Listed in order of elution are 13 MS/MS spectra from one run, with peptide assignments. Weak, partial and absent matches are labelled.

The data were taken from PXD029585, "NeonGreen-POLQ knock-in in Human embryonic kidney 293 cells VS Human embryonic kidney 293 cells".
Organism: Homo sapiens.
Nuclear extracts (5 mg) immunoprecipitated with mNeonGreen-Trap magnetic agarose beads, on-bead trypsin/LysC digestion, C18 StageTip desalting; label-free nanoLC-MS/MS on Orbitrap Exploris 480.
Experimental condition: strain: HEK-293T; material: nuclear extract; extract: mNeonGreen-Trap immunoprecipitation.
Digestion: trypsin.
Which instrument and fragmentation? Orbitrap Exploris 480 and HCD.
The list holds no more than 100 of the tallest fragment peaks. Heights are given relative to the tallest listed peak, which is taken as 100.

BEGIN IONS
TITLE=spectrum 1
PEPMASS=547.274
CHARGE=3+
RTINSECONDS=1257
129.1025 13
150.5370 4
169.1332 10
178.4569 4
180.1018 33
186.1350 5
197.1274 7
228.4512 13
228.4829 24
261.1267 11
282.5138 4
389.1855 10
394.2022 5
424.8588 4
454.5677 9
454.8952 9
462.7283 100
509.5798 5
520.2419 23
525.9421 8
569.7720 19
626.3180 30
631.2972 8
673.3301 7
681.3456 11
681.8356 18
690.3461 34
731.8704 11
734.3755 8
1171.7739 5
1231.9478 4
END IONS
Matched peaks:
b2-CH4SO: 197.1274
b2: 261.1267
b3: 389.1855
y10++: 394.2022
y11++: 462.7283
y16+++: 509.5798
y12++: 520.2419
precursor-CH4SO+++: 525.9421
y13++: 569.7720
y14++: 626.3180
y9: 631.2972
y15-H2O++: 681.3456
y15-NH3++: 681.8356
y15++: 690.3461
Candidate sequences:
1) LM[+15.9949]QLVDHRGGGGGGGGR (90%)

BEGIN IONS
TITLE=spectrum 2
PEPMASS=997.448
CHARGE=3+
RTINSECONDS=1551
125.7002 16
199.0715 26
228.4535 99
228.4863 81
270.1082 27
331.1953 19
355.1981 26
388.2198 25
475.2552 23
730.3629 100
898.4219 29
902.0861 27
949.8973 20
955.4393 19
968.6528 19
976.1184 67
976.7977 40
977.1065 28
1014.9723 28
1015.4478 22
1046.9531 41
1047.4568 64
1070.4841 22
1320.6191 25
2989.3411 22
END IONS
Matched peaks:
b2-H2O: 199.0715
b3-H2O: 270.1082
y3: 331.1953
int(PEK): 355.1981
y4: 388.2198
y5: 475.2552
y8: 730.3629
b8: 898.4219
y24++: 949.8973
b23-H2O++: 955.4393
y26++: 1046.9531
y26++ isotope: 1047.4568
Candidate sequences:
1) [+42.0106]-SSAPEKQQPPHGGGGGGGGGGGAAM[+15.9949]DPASSGPSK (60%)
2) none of these (40%)

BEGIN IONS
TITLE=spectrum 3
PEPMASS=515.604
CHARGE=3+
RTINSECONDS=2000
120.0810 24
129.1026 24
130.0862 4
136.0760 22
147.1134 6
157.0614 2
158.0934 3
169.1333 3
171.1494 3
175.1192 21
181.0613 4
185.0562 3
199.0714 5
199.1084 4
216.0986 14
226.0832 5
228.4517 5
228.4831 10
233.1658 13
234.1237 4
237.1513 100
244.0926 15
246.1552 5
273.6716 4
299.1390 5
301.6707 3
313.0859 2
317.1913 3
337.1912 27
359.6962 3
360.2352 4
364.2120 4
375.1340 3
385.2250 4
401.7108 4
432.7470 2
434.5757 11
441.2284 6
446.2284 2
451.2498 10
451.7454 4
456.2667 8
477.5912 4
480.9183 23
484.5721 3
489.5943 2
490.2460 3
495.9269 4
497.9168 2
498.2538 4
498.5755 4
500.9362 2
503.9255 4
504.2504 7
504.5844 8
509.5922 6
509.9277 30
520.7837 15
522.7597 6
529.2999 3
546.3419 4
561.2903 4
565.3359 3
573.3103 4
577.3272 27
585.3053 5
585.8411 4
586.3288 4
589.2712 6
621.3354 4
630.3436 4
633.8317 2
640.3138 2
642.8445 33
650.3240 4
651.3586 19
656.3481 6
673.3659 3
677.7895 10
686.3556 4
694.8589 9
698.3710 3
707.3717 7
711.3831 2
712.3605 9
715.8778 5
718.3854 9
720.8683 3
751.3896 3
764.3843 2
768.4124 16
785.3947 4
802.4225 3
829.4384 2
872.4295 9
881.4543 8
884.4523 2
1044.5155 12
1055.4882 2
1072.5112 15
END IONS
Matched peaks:
y1-NH3: 158.0934
y1: 175.1192
a2: 216.0986
b2-H2O: 226.0832
y4++: 237.1513
b2: 244.0926
y2: 246.1552
y5++: 301.6707
y6++: 337.1912
b3: 375.1340
y3-NH3: 385.2250
y7++: 401.7108
y11+++: 434.5757
y8++: 451.2498
y4-NH3: 456.2667
y12+++: 477.5912
precursor-H2O+++: 509.5922
precursor-NH3+++: 509.9277
y9-NH3++: 520.7837
y9++: 529.2999
y10-NH3++: 577.3272
y5-NH3: 585.3053
y10++: 585.8411
y11-NH3++: 642.8445
b11++: 650.3240
y11++: 651.3586
y6-NH3: 656.3481
y6: 673.3659
y12-NH3++: 707.3717
y12++: 715.8778
y7-NH3: 785.3947
y7: 802.4225
b7: 872.4295
y8-NH3: 884.4523
a9: 1044.5155
b9-NH3: 1055.4882
b9: 1072.5112
Candidate sequences:
1) NEMLRVEAEARAR (99%)

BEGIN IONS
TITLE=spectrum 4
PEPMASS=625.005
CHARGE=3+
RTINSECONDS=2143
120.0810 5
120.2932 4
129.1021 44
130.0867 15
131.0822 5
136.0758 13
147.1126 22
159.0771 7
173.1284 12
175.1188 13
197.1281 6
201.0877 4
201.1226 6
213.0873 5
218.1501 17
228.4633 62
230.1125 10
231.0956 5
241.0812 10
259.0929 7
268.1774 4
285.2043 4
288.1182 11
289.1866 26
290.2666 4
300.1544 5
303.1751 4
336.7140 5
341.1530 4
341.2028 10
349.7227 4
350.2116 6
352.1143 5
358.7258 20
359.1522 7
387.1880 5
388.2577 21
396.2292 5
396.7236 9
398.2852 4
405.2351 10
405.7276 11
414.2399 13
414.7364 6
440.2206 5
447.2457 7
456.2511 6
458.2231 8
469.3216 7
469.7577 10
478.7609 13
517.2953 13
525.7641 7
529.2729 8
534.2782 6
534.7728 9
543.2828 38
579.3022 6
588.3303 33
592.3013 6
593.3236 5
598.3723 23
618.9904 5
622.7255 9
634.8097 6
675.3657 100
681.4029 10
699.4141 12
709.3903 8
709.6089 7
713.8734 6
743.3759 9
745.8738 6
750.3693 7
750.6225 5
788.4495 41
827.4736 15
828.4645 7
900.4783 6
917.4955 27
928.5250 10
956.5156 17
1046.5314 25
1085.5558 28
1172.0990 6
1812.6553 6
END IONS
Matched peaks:
y1-H2O: 129.1021
y1-NH3: 130.0867
int(SA-CO): 131.0822
y1: 147.1126
int(SA): 159.0771
int(AE): 201.0877
y2-NH3: 201.1226
int(ET-H2O): 213.0873
y2: 218.1501
int(TQ): 230.1125
int(ET): 231.0956
int(EE-H2O): 241.0812
int(EE): 259.0929
b2-NH3: 268.1774
b2: 285.2043
int(SAE): 288.1182
y3: 289.1866
int(AEV): 300.1544
b6-H2O++: 341.2028
b6++: 350.2116
int(SAEV): 387.1880
y4: 388.2577
b3: 398.2852
b7-H2O++: 405.2351
b7-NH3++: 405.7276
b7++: 414.2399
b4: 469.3216
b8-H2O++: 469.7577
b8++: 478.7609
y5: 517.2953
b9-H2O++: 534.2782
b9-NH3++: 534.7728
b9++: 543.2828
y6: 588.3303
b5: 598.3723
y7: 675.3657
b6-H2O: 681.4029
b6: 699.4141
b13++: 743.3759
y8: 788.4495
b7: 827.4736
y9-NH3: 900.4783
y9: 917.4955
a8: 928.5250
b8: 956.5156
y10: 1046.5314
b9: 1085.5558
Candidate sequences:
1) KRLAETQEEISAEVAAK (99%)

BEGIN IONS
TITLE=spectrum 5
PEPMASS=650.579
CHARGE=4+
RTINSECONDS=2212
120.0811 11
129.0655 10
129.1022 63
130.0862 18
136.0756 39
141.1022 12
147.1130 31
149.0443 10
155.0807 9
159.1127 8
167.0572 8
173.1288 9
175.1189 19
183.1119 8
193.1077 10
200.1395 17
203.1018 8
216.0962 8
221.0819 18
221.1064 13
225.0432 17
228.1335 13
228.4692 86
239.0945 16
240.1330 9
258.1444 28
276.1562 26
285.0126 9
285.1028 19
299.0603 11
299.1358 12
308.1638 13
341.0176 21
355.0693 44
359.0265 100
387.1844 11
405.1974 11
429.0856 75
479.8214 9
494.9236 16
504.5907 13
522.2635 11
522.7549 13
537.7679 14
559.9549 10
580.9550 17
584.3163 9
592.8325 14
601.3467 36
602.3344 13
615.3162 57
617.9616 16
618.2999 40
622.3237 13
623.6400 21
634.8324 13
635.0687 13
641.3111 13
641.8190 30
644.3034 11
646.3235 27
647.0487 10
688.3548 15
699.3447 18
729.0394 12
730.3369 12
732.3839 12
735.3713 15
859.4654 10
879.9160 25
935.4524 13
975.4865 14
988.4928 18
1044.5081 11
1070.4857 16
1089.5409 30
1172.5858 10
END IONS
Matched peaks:
y1-H2O: 129.1022
y1-NH3: 130.0862
y1: 147.1130
y3++: 203.1018
y2-H2O: 258.1444
y2: 276.1562
b2: 285.1028
y3-H2O: 387.1844
y3: 405.1974
b15+++: 580.9550
b6-CH4SO: 601.3467
y5: 618.2999
b16+++: 623.6400
precursor-NH3++++: 646.3235
b12++: 699.3447
b19+++: 732.3839
y7: 859.4654
y8: 988.4928
y18-NH3++: 1044.5081
y9: 1089.5409
Candidate sequences:
1) HM[+15.9949]LPGLSHNKEHLTEQINVEEK (90%)

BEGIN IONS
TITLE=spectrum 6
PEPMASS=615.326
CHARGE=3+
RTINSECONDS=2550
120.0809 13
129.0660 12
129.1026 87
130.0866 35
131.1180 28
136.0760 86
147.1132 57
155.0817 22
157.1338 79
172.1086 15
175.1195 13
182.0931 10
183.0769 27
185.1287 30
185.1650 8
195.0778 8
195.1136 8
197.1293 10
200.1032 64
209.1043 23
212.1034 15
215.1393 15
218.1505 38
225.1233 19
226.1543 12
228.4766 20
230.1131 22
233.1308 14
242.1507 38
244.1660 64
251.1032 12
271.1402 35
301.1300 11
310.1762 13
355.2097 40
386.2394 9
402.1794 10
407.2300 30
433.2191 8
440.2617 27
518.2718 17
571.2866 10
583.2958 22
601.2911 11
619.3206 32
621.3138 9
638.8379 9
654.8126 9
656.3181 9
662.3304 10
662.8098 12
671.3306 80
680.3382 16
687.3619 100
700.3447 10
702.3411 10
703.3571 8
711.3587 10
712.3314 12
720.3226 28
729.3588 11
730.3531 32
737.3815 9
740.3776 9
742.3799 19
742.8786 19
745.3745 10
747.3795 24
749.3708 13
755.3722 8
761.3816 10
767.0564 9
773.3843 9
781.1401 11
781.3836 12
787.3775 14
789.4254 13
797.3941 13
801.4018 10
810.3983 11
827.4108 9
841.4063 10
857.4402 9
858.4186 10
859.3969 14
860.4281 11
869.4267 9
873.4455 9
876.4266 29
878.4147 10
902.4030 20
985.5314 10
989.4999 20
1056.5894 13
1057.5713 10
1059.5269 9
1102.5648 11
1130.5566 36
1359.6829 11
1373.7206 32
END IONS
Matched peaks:
y1-H2O: 129.1026
y1-NH3: 130.0866
immonium Y: 136.0760
y1: 147.1132
b2-NH3: 225.1233
y2-H2O: 226.1543
b2: 242.1507
y2: 244.1660
y4: 386.2394
y12++: 638.8379
y13++: 687.3619
y14-NH3++: 742.8786
y16-NH3++: 857.4402
y10: 1056.5894
y13: 1373.7206
Candidate sequences:
1) IQTQPGYANTLRDAAPK (99%)

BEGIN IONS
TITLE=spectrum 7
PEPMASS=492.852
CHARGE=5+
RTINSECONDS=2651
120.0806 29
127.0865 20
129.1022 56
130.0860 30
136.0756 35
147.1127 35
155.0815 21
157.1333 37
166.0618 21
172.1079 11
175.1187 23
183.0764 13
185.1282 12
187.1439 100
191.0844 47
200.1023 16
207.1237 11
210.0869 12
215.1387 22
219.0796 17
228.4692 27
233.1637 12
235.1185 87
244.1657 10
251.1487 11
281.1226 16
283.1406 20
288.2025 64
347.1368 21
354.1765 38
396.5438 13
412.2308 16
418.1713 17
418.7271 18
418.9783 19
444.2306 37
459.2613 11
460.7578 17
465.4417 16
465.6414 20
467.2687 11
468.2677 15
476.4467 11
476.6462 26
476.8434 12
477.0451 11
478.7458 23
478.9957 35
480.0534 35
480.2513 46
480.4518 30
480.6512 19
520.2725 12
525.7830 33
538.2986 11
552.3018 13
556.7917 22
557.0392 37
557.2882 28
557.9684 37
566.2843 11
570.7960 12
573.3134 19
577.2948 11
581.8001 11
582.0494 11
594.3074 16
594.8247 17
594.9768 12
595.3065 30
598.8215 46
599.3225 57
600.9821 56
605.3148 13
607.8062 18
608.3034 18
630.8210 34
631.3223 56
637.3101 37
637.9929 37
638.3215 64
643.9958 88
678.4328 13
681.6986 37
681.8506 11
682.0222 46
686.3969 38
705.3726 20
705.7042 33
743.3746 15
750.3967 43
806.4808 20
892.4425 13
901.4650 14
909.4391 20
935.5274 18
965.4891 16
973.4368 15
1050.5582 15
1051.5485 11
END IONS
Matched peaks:
y1-H2O: 129.1022
y1-NH3: 130.0860
immonium Y: 136.0756
y1: 147.1127
b2-CH4SO: 155.0815
a2: 191.0844
b2: 219.0796
b3-CH4SO: 283.1406
b3: 347.1368
b4-CH4SO: 354.1765
y9+++: 396.5438
b4: 418.1713
y7-H2O++: 459.2613
y7++: 468.2677
precursor-CH4SO^5: 480.0534
precursor-CH4SO^5 isotope: 480.2513
precursor-CH4SO^5 2nd isotope: 480.4518
precursor-CH4SO^5 3rd isotope: 480.6512
y12+++: 520.2725
y8++: 525.7830
y13+++: 557.9684
y9++: 594.3074
y14+++: 600.9821
b11++: 637.3101
y15+++: 643.9958
y5: 678.4328
y16+++: 681.6986
y17+++: 705.3726
y17+++ isotope: 705.7042
y6: 806.4808
y14-NH3++: 892.4425
y7: 935.5274
y15++: 965.4891
y8: 1050.5582
Candidate sequences:
1) M[+15.9949]AQALEELRSQHDEQVRLYK (99%)

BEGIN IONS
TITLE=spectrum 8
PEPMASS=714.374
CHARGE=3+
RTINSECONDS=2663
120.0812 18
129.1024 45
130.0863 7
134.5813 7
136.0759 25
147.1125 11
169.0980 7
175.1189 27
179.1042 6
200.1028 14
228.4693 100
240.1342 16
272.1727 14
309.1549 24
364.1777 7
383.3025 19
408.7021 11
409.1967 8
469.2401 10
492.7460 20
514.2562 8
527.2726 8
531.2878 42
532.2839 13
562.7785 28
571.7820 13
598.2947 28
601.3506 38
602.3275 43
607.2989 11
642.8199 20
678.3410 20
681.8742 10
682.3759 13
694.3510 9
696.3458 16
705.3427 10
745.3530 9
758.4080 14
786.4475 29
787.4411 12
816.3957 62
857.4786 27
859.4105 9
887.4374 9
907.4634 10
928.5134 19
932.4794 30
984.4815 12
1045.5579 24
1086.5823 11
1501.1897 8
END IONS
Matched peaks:
int(AP): 169.0980
y1: 175.1189
int(AAP): 240.1342
b9-H2O++: 364.1777
b10++: 408.7021
int(PAASAA): 469.2401
b12++: 492.7460
y5-NH3: 514.2562
y5: 531.2878
b14-H2O++: 562.7785
b14++: 571.7820
b15-H2O++: 598.2947
y6: 602.3275
b15++: 607.2989
b16++: 642.8199
b17++: 678.3410
b18-NH3++: 705.3427
b9: 745.3530
y8: 786.4475
b10: 816.3957
y9: 857.4786
y10: 928.5134
b12: 984.4815
y12: 1086.5823
Candidate sequences:
1) RSGASGASAAPAASAAAALAPSATR (90%)

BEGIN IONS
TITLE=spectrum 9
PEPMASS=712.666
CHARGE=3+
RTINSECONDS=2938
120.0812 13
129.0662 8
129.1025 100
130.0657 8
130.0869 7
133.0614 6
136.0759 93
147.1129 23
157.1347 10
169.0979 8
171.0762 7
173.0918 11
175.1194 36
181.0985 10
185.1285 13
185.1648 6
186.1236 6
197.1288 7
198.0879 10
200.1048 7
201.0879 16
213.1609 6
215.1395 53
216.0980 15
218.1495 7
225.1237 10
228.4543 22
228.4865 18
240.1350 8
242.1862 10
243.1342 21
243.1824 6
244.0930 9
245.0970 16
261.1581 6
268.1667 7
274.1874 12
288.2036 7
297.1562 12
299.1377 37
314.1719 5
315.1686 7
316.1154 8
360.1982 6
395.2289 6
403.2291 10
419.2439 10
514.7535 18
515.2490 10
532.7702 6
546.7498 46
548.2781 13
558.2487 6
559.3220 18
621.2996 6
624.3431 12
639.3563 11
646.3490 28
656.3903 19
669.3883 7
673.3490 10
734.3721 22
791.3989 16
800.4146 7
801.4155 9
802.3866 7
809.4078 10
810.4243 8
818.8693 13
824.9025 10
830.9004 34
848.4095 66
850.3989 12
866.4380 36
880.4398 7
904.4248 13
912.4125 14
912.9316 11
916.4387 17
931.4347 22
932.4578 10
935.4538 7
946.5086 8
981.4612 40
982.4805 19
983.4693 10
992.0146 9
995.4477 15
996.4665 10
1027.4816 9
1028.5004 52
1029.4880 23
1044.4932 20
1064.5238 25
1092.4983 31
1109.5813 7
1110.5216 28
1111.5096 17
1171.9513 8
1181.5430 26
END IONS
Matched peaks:
y1: 175.1194
b2: 242.1862
y2: 288.2036
y3: 419.2439
y9-CH4SO++: 514.7535
y9++: 546.7498
y4: 548.2781
b6: 673.3490
y5: 734.3721
y6: 791.3989
b7: 801.4155
y7: 848.4095
b8: 916.4387
y8: 995.4477
b9-NH3: 1027.4816
y9-CH4SO: 1028.5004
b9: 1044.4932
y9: 1092.4983
Candidate sequences:
1) LKNTSEQDQPM[+15.9949]GGWEMIR (99%)
Probably co-isolated: ELAEDGYSGVEVR (2+), giving b2 243.1342, y2 274.1874, b3 314.1719, y3 403.2291, y5 559.3220, y6 646.3490, y8 866.4380, y9 981.4612, y11 1181.5430

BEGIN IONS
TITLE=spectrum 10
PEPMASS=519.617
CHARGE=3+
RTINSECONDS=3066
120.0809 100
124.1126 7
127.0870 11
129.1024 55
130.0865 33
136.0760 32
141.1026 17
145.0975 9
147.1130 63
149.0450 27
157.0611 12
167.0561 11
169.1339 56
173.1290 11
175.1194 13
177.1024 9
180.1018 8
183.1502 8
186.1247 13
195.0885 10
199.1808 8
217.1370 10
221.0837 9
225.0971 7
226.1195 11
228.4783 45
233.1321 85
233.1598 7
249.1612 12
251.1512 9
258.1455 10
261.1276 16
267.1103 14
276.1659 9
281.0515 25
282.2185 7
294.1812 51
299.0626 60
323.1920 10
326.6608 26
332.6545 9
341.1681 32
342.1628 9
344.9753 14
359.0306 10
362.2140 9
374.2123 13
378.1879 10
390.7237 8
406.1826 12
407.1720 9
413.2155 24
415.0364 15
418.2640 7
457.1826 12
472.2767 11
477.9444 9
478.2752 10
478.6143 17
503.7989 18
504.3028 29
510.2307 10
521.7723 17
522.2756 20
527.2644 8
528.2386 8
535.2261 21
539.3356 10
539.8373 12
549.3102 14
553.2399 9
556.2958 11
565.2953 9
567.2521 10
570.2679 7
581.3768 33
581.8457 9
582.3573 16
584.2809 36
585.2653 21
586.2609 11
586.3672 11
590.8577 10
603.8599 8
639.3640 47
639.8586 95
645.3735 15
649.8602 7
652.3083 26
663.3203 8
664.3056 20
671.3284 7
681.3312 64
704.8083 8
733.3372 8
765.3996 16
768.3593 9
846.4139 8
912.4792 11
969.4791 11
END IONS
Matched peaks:
immonium F: 120.0809
a2: 145.0975
y1: 175.1194
y5++: 323.1920
b6++: 326.6608
y5-CH4SO: 581.3768
y5: 645.3735
b6: 652.3083
b7: 765.3996
b8: 912.4792
Candidate sequences:
1) TAHRADLFPILM[+15.9949]R (90%)

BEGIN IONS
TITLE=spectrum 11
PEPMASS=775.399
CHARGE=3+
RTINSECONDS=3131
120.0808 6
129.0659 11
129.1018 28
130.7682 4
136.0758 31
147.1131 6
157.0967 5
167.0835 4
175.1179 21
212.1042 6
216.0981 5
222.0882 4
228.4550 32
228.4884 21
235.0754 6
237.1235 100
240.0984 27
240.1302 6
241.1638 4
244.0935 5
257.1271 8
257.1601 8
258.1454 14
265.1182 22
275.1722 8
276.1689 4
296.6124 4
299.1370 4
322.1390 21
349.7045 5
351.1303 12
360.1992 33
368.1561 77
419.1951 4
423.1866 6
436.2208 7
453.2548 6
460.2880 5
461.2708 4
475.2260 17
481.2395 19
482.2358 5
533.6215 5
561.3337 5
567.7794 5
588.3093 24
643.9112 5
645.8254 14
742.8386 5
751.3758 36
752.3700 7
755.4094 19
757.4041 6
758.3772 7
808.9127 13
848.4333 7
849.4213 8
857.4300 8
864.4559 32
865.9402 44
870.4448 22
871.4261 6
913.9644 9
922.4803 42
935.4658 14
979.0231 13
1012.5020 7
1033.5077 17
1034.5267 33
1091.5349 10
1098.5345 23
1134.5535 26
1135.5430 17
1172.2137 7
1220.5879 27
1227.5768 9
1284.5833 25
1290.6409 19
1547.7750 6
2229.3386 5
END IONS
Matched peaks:
y1-H2O: 129.1018
y1: 147.1131
a2: 212.1042
b2-H2O: 222.0882
b2: 240.0984
y2-H2O: 257.1601
y2-NH3: 258.1454
y2: 275.1722
b3-NH3: 351.1303
b3: 368.1561
y4: 461.2708
b4: 481.2395
y13++: 808.9127
y14-NH3++: 857.4300
y14++: 865.9402
y15-NH3++: 913.9644
y15++: 922.4803
y16++: 979.0231
y17-NH3++: 1034.5267
Candidate sequences:
1) [-17.0265]-QQQLLNEENLRKQEESVQK (90%)
Probably co-isolated: TYGESM[+15.9949]LYLDGQR (2+), giving y1 175.1179, b2 265.1182, b3 322.1390, y3 360.1992, y4 475.2260, y5 588.3093, y6 751.3758, y7 864.4559, y10 1227.5768, y11 1284.5833

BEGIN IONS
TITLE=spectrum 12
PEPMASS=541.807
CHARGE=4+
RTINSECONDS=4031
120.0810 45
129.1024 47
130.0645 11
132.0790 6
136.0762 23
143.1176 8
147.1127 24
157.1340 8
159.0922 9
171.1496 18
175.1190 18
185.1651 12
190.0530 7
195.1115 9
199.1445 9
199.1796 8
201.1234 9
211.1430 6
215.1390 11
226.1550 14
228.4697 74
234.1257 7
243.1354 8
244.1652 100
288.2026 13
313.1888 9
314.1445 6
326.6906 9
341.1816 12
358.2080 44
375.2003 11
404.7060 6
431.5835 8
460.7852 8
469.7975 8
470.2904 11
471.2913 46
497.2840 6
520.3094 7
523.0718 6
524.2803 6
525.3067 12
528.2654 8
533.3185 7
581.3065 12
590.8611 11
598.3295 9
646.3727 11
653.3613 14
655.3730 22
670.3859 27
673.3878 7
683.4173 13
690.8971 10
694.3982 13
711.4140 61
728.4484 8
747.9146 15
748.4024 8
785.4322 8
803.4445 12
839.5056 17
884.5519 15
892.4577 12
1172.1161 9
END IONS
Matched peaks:
y1-H2O: 129.1024
y1: 147.1127
int(EL-CO): 215.1390
y2-H2O: 226.1550
int(EL): 243.1354
y2: 244.1652
int(QAI): 313.1888
int(ANQ): 314.1445
y3-NH3: 341.1816
y3: 358.2080
b8-H2O++: 460.7852
b8++: 469.7975
y4: 471.2913
y5-NH3: 525.3067
b5-NH3: 581.3065
b10++: 590.8611
b5: 598.3295
b11-H2O++: 646.3727
y6-NH3: 653.3613
b11++: 655.3730
y6: 670.3859
a6: 683.4173
b12++: 690.8971
b6: 711.4140
b13++: 747.9146
b7: 839.5056
Candidate sequences:
1) QARELIKVLEEANQAINPK (99%)

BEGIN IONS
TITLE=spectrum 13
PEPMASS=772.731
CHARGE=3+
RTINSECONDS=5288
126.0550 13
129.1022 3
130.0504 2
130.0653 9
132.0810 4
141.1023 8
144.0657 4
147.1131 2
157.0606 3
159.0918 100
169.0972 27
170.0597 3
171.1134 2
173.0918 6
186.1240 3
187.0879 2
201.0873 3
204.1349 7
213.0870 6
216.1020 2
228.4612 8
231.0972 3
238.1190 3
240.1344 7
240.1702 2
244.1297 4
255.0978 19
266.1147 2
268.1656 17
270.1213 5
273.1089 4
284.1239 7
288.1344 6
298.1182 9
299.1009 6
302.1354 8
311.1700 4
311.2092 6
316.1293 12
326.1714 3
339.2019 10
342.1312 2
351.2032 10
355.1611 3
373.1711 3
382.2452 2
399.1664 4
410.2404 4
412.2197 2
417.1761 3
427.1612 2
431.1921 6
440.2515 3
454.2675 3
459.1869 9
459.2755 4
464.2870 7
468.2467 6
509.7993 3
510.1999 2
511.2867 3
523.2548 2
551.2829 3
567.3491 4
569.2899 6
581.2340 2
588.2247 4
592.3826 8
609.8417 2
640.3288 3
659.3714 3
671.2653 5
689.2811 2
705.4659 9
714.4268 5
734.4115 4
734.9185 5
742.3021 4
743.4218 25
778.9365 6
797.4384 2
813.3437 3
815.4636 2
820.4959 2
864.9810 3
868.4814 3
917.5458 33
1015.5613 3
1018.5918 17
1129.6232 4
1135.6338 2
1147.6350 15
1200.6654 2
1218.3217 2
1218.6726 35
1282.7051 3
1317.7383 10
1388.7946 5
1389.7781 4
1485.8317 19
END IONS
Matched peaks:
y1-H2O: 129.1022
int(AP-CO): 141.1023
b1: 144.0657
y1: 147.1131
immonium W: 159.0918
int(AP): 169.0972
int(AV): 171.1134
int(TA): 173.0918
y2-H2O: 186.1240
int(AE): 201.0873
y2: 204.1349
int(PD): 213.0870
int(ET): 231.0972
int(AAP): 240.1344
int(TAA): 244.1297
b2-H2O: 255.0978
int(PAV): 268.1656
b2: 273.1089
int(ETA-H2O): 284.1239
int(EW-CO): 288.1344
int(EW-H2O): 298.1182
int(ETA): 302.1354
int(AAPA): 311.1700
int(EW): 316.1293
int(PDI): 326.1714
int(APAV): 339.2019
y3: 351.2032
int(ETAA): 373.1711
int(WET-H2O): 399.1664
int(WET): 417.1761
a3: 431.1921
int(PDIK): 454.2675
b3: 459.1869
y8++: 459.2755
y4: 464.2870
int(PAVAE): 468.2467
y9++: 509.7993
int(PDIKL): 567.3491
int(PAVAET): 569.2899
b4: 588.2247
y5: 592.3826
y11++: 609.8417
y12++: 659.3714
b5-H2O: 671.2653
b5: 689.2811
y6: 705.4659
y14-H2O++: 734.4115
y14-H2O++ isotope: 734.9185
b6-H2O: 742.3021
y14++: 743.4218
y15++: 778.9365
b7-H2O: 813.3437
y7: 820.4959
y17++: 864.9810
y8: 917.5458
y9: 1018.5918
y10-H2O: 1129.6232
y10: 1147.6350
y11-H2O: 1200.6654
y11: 1218.6726
y12: 1317.7383
y13: 1388.7946
y14: 1485.8317
Candidate sequences:
1) [+42.0106]-TEWETAAPAVAETPDIKLFGK (99%)